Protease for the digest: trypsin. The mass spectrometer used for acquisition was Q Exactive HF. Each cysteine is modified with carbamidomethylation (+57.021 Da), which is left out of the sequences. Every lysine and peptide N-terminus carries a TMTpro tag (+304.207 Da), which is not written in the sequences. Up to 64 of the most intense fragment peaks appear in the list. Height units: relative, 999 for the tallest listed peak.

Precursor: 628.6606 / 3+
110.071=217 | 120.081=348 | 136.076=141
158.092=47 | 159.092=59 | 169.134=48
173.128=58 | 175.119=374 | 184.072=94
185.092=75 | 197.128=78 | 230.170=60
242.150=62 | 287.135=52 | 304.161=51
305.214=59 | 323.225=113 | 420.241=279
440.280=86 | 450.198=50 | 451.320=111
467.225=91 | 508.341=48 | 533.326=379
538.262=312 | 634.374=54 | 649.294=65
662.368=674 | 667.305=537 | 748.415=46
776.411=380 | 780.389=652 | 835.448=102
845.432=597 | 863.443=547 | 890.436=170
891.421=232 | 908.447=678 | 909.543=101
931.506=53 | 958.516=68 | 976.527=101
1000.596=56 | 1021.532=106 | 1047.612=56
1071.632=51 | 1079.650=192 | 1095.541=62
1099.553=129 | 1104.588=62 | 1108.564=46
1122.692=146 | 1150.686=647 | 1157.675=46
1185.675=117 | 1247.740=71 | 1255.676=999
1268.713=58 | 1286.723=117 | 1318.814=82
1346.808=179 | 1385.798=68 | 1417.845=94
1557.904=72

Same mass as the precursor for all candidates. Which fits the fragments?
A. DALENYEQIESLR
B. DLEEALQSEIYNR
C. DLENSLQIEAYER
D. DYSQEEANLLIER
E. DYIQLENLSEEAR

C, peptide DLENSLQIEAYER. Matched b and y ions stand at 2 for A, 4 for B, 16 for C, 3 for D and 2 for E.

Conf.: almost certain
Ion assignments: 175.119 = y1 +R | 304.161 = y2 +E | 467.225 = y3 +Y | 538.262 = y4 +A | 667.305 = y5 +E | 780.389 = y6 +I | 908.447 = y7 +Q | 1021.532 = y8 +L | 1108.564 = y9 +S | 420.241 = b1 +D | 533.326 = b2 +L | 662.368 = b3 +E | 776.411 = b4 +N | 863.443 = b5 +S | 976.527 = b6 +L | 1104.588 = b7 +Q | 158.092 = y1-NH3 | 287.135 = y2-NH3 | 450.198 = y3-NH3 | 649.294 = y5-H2O | 890.436 = y7-H2O | 891.421 = y7-NH3 | 845.432 = b5-H2O | 958.516 = b6-H2O | 634.374 = a3 | 748.415 = a4 | 835.448 = a5 | 242.150 = internal-LQ | 136.076 = immonium Y | 305.214 = whole tag